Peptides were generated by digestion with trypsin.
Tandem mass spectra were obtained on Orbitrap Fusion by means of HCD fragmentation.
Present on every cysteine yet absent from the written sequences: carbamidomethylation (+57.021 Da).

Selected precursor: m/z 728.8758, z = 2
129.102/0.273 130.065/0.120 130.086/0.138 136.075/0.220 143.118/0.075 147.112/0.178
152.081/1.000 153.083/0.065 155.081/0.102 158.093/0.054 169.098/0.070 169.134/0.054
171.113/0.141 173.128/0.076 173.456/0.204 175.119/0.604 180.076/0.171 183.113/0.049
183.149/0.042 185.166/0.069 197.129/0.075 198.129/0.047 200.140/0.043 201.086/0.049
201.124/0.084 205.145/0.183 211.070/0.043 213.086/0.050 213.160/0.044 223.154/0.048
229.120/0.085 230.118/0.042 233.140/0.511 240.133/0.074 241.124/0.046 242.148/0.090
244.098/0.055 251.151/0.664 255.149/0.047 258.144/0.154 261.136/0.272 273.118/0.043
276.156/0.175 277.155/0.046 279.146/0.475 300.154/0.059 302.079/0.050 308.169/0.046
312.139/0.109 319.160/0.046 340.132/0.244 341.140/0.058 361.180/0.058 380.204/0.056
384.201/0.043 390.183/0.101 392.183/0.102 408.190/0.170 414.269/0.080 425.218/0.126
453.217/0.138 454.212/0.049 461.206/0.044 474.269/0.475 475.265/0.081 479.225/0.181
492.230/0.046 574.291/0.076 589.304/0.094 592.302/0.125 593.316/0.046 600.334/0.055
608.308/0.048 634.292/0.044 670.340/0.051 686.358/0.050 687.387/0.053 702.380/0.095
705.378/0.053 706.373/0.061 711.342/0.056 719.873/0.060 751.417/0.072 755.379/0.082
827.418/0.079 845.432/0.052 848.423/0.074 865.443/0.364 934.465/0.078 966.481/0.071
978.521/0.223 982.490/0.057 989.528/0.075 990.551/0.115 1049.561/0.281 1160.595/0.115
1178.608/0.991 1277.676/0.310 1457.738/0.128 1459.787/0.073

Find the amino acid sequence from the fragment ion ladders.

Precursor: m/z 728.8758; charge: 2+; neutral mass: 1455.737 Da.

y series, read from the C-terminus, starting from water plus a proton (19.018):
y1 175.119: +156.101 = R
y(n) 361.180: +186.061 = a mass that would fit W, or A + D, or E + G
y(n) 474.269: +113.089 = L/I
y(n) 589.304: +115.035 = D
y(n) 702.380: +113.076 = L/I
y(n) 865.443: +163.063 = Y
y(n) 978.521: +113.078 = L/I
y(n) 1049.561: +71.040 = A
y(n) 1178.608: +129.047 = E
y(n) 1277.676: +99.068 = V
The gap from the last y ion to the whole peptide (MH+) is 179.07, which corresponds to H with the terminal +42.01

b series read N-terminus first; origin at a proton (1.007):
b1 180.076: +179.069 = H with the terminal +42.01
b2 279.146: +99.070 = V
b3 408.190: +129.044 = E
b4 479.225: +71.035 = A
b5 592.302: +113.077 = L/I
b6 755.379: +163.077 = Y

Together the steps give (ac)-HVEALYLDL{186.061}R, with each open stretch written as its mass. Mass does not tell L from I, so L stands for either.

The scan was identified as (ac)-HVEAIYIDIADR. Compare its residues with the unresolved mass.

Gap 186.061 -> AD (186.064)
Whole peptide: calculated 1455.736 Da, measured 1455.737.

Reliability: 0.85
Matched peaks: 175.119: y1 +R, 361.180: y3 +AD, 474.269: y4 +I, 589.304: y5 +D, 702.380: y6 +I, 865.443: y7 +Y, 978.521: y8 +I, 1049.561: y9 +A, 1178.608: y10 +E, 1277.676: y11 +V, 180.076: b1 +(ac)-H, 279.146: b2 +V, 408.190: b3 +E, 479.225: b4 +A, 592.302: b5 +I, 755.379: b6 +Y, 158.093: y1-NH3, 273.118: y2-NH3, 848.423: y7-NH3, 1160.595: y10-H2O, 261.136: b2-H2O, 390.183: b3-H2O, 461.206: b4-H2O, 574.291: b5-H2O, 152.081: a1, 251.151: a2, 719.873: precursor-H2O++, 201.086: internal EA, 201.124: internal VE-CO, 229.120: internal VE, 277.155: internal IY, 300.154: internal VEA, 392.183: internal YID, 136.075: imm(Y), 153.083: a1 iso1